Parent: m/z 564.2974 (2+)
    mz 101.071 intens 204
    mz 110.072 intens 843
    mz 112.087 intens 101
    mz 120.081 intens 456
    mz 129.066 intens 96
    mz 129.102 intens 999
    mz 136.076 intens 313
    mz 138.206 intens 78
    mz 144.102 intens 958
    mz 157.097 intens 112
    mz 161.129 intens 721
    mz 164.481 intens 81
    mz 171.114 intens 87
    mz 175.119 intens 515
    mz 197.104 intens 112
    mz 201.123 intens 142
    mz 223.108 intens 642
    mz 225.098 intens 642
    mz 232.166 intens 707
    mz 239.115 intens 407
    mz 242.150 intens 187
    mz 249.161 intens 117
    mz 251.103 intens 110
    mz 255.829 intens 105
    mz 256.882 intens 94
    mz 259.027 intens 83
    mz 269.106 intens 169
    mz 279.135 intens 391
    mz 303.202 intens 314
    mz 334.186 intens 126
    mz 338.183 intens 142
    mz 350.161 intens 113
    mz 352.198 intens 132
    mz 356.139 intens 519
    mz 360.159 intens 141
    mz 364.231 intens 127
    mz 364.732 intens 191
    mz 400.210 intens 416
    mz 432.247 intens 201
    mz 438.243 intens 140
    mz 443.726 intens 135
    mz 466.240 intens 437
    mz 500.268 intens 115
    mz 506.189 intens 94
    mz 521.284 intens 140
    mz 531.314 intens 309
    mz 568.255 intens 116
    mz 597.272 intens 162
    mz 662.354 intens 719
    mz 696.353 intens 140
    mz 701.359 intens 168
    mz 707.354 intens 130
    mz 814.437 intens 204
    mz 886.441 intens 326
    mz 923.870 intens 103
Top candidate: unassigned
Neutral mass: 1126.580 Da

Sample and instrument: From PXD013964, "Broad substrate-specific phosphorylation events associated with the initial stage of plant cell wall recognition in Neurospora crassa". Taxon: Neurospora crassa. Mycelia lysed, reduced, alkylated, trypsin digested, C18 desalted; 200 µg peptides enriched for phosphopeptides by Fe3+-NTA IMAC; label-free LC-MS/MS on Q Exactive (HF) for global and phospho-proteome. Recorded for this sample: strain: FGSC 2489; genotype: wild type; medium: Vogel's salts, pre-grown on 2% sucrose; treatment: D-galacturonic acid + L-rhamnose; dose: 1 mM each; time: 2 minute. Protein cleavage by trypsin.